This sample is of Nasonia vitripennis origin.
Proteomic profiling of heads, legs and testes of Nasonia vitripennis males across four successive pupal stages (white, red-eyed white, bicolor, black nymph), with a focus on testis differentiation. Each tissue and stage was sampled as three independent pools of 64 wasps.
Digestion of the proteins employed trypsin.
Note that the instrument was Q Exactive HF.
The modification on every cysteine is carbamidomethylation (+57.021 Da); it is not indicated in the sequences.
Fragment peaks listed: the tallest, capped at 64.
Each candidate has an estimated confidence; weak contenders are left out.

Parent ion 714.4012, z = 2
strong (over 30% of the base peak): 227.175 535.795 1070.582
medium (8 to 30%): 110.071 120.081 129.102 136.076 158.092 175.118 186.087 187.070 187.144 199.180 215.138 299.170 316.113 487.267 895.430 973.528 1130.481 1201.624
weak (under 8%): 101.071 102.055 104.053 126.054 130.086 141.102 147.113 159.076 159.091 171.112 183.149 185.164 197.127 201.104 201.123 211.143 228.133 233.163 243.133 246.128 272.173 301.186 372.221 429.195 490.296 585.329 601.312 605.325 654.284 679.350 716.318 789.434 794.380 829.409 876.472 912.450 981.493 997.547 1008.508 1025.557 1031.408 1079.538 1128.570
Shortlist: {"IIMPPSALDTLTR": 0.99}
Molecular formula: C63H110N16O19S
Matched intensity: 52%
Taxon: Nasonia vitripennis
Fragment matches: 175.12 (y1) | 490.30 (y4) | 605.33 (y5) | 876.47 (y8) | 973.53 (y9) | 487.27 (y9^2+) | 1070.58 (y10) | 535.80 (y10^2+) | 1201.62 (y11) | 601.31 (y11^2+) | 227.18 (b2) | 158.09 (y1-NH3) | 372.22 (y3-NH3) | 199.18 (a2) | 159.08 (int(SA)) | 187.14 (int(TL-CO)) | 197.13 (int(TL-H2O)) | 215.14 (int(TL)) | 104.05 (Imm-M)